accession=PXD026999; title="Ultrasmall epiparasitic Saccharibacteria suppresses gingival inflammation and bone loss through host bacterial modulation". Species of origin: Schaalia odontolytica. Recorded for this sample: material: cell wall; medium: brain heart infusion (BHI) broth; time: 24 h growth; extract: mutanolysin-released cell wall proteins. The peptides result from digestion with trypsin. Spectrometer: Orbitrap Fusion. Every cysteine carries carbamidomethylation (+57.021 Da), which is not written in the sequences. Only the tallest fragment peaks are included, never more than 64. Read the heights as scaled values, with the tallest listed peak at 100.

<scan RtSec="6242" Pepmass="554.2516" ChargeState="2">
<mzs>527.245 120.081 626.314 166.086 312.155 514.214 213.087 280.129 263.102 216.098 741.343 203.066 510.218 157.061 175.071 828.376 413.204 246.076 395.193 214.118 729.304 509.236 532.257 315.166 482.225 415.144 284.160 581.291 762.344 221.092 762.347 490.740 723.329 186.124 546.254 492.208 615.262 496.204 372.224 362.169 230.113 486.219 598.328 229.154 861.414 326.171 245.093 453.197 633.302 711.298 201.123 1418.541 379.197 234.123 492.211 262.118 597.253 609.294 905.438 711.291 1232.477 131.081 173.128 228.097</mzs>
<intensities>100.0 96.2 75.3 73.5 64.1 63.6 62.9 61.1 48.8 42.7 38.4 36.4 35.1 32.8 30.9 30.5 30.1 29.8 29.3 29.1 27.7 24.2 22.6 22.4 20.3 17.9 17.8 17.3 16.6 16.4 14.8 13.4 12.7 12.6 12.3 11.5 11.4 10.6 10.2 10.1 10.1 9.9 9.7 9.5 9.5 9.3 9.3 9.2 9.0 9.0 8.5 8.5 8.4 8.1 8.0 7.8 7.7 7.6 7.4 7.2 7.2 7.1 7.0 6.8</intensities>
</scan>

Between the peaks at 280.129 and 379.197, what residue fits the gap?
Observed difference: 99.068. Matching residue: valine (V). Residue mass: 99.068.

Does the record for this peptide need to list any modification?
No modification to report.

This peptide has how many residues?
The peptide is 10 residues long.

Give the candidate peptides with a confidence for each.
SDPDVTNVNF, secure

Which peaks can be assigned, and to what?
120.081,imm F
166.086,y1
175.071,a2
203.066,b2
262.118,y2-H2O
263.102,y2-NH3
280.129,y2
312.155,int. PDV
315.166,int. VTN
362.169,y3-NH3
379.197,y3
413.204,int. PDVT
415.144,b4
486.219,a5
496.204,b5-H2O
514.214,b5
527.245,int. PDVTN
597.253,b6-H2O
615.262,b6
626.314,int. PDVTNV
711.291,b7-H2O
729.304,b7
828.376,b8
905.438,y8